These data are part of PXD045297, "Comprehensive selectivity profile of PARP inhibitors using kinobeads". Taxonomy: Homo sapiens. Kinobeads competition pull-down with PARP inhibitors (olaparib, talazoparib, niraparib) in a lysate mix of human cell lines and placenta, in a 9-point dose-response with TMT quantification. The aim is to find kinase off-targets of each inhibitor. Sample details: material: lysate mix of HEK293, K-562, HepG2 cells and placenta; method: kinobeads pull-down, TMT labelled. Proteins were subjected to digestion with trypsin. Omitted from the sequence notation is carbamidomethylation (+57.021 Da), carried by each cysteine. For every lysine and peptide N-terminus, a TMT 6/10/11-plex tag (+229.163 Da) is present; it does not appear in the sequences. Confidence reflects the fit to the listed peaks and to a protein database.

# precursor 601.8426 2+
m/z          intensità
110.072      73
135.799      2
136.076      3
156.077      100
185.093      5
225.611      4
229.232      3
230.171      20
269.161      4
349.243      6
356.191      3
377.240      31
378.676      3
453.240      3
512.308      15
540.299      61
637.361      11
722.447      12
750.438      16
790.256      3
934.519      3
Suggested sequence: FYPIPSLH
Chance of being right: 99%
PTMs: only the fixed ones | Precursor mass error: +0.7 ppm | Matched intensity: 96% | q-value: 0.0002 | Neutral mass: 1201.671 Da | Residues the ladder does not order: none
Ions assigned: 156.077: y1, 110.072: H immonium, 540.299: b2, 377.240: b1, 230.171: intact tag, 750.438: b4, 512.308: a2, 722.447: a4, 637.361: b3, 349.243: a1, 185.093: internal PS, 269.161: y2, 934.519: b6, 453.240: y4, 356.191: y3, 136.076: Y immonium